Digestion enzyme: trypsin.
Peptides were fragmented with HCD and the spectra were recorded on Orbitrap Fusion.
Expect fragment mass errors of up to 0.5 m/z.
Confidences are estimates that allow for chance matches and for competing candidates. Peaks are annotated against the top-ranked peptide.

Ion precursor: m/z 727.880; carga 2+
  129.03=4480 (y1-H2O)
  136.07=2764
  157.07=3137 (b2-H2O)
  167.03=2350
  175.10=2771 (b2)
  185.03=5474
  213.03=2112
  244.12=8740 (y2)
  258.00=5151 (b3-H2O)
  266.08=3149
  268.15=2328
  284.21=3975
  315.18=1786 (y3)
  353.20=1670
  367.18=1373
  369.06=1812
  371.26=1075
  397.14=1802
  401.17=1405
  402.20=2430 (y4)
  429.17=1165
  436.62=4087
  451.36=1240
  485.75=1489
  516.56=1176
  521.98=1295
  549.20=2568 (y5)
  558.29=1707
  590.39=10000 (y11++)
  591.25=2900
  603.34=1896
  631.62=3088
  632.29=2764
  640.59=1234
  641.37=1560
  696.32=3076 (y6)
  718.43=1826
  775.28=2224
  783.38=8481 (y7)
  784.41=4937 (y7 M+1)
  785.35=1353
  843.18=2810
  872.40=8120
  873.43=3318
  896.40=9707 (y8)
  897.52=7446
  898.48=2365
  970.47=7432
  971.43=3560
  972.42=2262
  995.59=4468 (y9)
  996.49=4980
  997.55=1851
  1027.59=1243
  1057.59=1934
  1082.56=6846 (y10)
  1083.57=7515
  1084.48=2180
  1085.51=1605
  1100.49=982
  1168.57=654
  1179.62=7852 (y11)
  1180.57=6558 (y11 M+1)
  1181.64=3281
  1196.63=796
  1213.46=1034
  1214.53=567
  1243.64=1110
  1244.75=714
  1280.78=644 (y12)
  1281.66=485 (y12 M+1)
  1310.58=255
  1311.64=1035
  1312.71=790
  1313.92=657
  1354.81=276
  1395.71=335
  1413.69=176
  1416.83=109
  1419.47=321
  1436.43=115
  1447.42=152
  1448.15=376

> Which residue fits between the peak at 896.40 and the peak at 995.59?
That is a gap of 99.19, so it matches valine (V) (residue mass 99.07).

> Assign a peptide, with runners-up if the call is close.
SSTPSVLSFFSAPK (confidence 99%)